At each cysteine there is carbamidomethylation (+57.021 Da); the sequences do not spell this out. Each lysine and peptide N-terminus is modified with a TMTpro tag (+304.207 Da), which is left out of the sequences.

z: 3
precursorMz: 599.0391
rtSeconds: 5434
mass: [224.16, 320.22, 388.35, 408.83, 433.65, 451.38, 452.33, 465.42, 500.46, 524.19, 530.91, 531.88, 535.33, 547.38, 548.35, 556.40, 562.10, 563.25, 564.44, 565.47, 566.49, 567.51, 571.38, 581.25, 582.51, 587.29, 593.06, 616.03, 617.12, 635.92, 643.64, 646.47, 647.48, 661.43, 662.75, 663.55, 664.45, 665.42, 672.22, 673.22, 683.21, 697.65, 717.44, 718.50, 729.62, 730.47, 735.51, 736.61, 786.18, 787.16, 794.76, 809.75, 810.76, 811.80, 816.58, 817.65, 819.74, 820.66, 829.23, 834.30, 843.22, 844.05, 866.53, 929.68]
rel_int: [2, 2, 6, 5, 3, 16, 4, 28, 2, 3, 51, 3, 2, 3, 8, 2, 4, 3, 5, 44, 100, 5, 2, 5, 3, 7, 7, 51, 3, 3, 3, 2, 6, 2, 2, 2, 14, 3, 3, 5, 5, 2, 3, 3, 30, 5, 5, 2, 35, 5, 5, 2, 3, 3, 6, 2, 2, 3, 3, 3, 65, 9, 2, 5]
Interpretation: EVLAVIMAVNK
Assignment confidence: secure
Modified residues: only the fixed ones; Molecular formula: C69[13C]14H145N15[15N]4O21S; Monoisotopic mass: 1794.0934 Da; Intensity explained: 56%; From protein: Cone cGMP-specific 3',5'-cyclic phosphodiesterase subunit alpha' (PDE6C, P51160); Protein's organism: Homo sapiens; Neutral mass: 1794.095 Da
Explained peaks: 566.49 b8^2; 616.03 b9^2; 530.91 b7^2; 565.47 y2; 465.42 b6^2; 451.38 y1; 664.45 y3; 548.35 y2-NH3; 816.58 b5; 647.48 y3-NH3; 735.51 y4; 929.68 b6; 408.83 b5^2; 452.33 y1 isotope; 547.38 y2-H2O; 665.42 y3 isotope; 817.65 b5 isotope; 736.61 y4 isotope; 866.53 y5

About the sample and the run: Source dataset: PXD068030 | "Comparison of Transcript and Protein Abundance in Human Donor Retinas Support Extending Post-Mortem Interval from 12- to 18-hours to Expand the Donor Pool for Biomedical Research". Source organism: Homo sapiens. The sample: material: retina (macular punch inferior to fovea); mixed in multiplex: post-mortem interval 12 h and 18 h, 7 donors; fraction: high pH fraction 40% acetonitrile. Peptides were produced with trypsin as the protease. Instrument: Orbitrap Eclipse; fragmentation: CID. MS2 resolution: low (0.5 m/z tolerance).